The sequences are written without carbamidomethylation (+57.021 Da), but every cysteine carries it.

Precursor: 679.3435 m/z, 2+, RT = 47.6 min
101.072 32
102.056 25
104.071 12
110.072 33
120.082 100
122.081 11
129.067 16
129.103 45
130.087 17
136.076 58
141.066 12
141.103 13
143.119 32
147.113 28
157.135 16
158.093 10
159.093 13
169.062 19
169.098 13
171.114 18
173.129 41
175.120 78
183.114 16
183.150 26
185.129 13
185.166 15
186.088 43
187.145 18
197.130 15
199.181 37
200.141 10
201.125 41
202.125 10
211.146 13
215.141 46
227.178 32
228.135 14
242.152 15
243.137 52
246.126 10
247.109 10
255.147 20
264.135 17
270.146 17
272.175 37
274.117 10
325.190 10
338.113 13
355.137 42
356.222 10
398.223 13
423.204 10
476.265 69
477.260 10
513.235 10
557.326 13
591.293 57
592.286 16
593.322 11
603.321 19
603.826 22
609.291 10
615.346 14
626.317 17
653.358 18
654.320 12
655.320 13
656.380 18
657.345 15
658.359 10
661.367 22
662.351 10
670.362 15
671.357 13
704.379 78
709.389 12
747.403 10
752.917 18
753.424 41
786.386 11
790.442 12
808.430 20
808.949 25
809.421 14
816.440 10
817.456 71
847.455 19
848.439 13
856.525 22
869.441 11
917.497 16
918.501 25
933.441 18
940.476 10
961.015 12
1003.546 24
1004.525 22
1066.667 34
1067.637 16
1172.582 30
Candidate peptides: none found
Observed mass: 1356.672 Da

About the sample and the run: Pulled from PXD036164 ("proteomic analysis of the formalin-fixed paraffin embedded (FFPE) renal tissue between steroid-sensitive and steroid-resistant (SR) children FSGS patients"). The material is from Homo sapiens. Digest: trypsin. Spectra were acquired by HCD fragmentation; the instrument was Q Exactive HF.